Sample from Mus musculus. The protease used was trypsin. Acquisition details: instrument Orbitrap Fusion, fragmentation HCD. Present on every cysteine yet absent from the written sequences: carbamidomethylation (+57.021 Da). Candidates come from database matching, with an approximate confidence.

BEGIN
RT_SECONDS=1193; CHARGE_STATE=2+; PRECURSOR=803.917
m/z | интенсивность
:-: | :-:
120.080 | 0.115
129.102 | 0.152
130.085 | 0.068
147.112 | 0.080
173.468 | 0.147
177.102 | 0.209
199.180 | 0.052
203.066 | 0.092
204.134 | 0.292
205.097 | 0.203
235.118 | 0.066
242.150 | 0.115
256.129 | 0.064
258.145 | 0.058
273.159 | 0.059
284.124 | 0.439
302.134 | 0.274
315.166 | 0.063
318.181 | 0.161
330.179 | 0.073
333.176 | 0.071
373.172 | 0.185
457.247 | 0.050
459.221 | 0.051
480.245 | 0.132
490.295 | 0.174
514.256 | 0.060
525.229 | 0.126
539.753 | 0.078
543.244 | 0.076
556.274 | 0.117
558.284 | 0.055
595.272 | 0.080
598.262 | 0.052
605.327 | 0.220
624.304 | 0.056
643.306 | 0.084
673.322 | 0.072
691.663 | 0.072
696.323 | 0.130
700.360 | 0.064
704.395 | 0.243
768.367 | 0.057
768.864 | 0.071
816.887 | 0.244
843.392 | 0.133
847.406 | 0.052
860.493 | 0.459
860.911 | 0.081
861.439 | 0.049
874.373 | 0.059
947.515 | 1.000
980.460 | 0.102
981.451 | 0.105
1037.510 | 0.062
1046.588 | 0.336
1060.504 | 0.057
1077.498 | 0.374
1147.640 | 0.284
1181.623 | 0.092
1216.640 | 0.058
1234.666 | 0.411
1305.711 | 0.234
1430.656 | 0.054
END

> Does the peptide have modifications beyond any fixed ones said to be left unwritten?
Yes, this peptide has a diglycine remnant of ubiquitin on K13.

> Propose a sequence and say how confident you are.
DSVASTVSGVVDK[GG]TK (secure, 99%)

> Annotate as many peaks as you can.
147.112 y1
490.295 y3
605.327 y4
704.395 y5
860.493 y7
947.515 y8
1046.588 y9
1147.640 y10
1234.666 y11
1305.711 y12
203.066 b2
302.134 b3
373.172 b4
129.102 y1-H2O
130.085 y1-NH3
1216.640 y11-H2O
284.124 b3-H2O
543.244 b6-H2O
258.145 int(SVA)
459.221 int(DK[GG]T)

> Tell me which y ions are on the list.
y1, y3, y4, y5, y7, y8, y9, y10, y11 and y12.

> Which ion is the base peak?
The peak at m/z 947.515 belongs to y8, i.e. the last 8 residues (SGVVDKTK), charge 1+.